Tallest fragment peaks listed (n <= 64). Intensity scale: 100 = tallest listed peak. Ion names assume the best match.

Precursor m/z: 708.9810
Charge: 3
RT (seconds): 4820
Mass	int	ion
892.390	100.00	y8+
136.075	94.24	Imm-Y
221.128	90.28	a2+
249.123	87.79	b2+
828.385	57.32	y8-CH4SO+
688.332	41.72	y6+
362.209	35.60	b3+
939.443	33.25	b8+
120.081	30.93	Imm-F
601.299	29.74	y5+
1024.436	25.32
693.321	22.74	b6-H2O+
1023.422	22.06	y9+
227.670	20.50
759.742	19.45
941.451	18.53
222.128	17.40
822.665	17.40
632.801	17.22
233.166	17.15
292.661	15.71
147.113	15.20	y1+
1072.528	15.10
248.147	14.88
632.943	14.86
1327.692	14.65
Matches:
  TFIFSDLDYMGM[+15.9949]SSGFYK (very likely)
Elemental formula: C98H137N19O30S2
Share of listed intensity explained: 74%
Bonds covered: 8 of 17

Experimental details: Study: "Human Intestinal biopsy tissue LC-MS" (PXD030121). organism=Homo sapiens. Sample details: material: colon biopsy tissue; clinical group: severe ulcerative colitis; treatment: none (no infliximab history). Cleavage enzyme: trypsin. MS2 spectra: HCD, acquired on Orbitrap Exploris 480.